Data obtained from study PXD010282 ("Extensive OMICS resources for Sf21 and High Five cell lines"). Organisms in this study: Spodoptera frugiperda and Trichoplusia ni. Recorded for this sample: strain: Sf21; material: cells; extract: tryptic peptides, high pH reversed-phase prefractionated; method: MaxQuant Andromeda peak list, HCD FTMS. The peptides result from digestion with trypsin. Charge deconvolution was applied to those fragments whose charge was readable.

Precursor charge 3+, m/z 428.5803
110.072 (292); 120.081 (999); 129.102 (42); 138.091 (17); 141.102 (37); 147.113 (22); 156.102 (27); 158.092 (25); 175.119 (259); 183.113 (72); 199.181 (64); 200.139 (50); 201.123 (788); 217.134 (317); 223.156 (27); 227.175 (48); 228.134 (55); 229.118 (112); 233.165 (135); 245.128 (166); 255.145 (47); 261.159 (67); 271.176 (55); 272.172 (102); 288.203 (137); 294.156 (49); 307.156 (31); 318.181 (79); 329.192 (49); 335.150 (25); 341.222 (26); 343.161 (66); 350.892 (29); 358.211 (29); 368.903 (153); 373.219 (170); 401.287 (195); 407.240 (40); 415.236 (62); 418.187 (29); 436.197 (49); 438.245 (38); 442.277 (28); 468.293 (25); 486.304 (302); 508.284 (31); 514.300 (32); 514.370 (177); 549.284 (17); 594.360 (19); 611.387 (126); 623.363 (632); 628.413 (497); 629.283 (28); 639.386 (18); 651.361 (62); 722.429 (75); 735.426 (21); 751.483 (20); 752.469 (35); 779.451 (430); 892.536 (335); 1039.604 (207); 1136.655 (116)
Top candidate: FPFLGVHITPR, high
PTMs: none | Elemental formula: C63H94N16O13 | Calculated monoisotopic mass: 1282.7186 Da | Cleavages seen: 10 of 10 | Residues whose order the peaks leave open: none
Peaks accounted for:
ion	m/z
immonium H	110.07
immonium F	120.08
y1-NH3	158.09
y1	175.12
a2	217.13
internal FL-CO	233.17
b2	245.13
y2-NH3	255.15
internal FL	261.16
y2	272.17
internal GVH	294.16
internal FLG	318.18
internal PFL	358.21
y3	373.22
internal LGVH	407.24
internal PFLG	415.24
y4-H2O	468.29
y4	486.30
internal PFLGV	514.30
y5	623.36
internal PFLGVH	651.36
y6	722.43
y7	779.45
y8	892.54
y9	1039.60
y10	1136.66